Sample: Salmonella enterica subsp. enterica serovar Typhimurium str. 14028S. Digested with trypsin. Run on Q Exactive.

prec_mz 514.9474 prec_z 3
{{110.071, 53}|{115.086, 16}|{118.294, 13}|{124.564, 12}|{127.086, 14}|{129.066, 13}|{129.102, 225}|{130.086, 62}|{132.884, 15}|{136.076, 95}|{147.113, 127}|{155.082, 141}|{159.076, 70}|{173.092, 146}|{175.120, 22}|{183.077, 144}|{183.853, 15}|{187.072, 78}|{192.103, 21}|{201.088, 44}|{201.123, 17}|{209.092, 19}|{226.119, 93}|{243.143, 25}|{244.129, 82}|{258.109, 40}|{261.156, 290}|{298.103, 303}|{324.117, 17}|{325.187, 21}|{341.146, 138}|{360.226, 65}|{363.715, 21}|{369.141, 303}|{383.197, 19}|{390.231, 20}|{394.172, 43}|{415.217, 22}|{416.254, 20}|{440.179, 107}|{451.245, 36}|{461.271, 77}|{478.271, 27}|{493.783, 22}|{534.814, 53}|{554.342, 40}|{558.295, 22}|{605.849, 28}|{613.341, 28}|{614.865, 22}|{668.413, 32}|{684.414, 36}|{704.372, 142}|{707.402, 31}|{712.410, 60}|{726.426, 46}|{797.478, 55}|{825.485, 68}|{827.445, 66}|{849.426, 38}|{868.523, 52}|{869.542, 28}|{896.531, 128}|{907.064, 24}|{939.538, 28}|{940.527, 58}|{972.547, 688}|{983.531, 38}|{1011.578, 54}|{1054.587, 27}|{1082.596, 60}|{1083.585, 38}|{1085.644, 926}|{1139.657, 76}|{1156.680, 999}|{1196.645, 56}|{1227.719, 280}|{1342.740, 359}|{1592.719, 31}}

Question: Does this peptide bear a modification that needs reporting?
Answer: No modifications to list.

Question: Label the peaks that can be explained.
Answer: 147.113 [y1 +K], 261.156 [y2 +N], 360.226 [y3 +V], 461.271 [y4 +T], 972.547 [y9], 1085.644 [y10 +L], 1156.680 [y11 +A], 1227.719 [y12 +A], 1342.740 [y13 +D], 707.402 [y14 2+ +A], 201.088 [b2 +EA], 129.102 [y1-H2O], 130.086 [y1-NH3], 243.143 [y2-H2O], 244.129 [y2-NH3], 478.271 [y9-NH3 2+], 534.814 [y10-NH3 2+], 1139.657 [y11-NH3], 605.849 [y12-NH3 2+], 183.077 [b2-H2O], 298.103 [b3-H2O], 369.141 [b4-H2O], 440.179 [b5-H2O], 173.092 [a2], 159.076 [int AD-CO], 187.072 [int AD], 201.123 [int TV], 258.109 [int ADA]

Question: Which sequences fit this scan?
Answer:
- EADAALGRANITVNK (very high)

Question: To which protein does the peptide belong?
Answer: Serine hydroxymethyltransferase (glyA, P0A2E1, Salmonella typhimurium), residues 332 to 346 (shared; other genes: 2).

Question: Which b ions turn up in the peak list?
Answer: b2.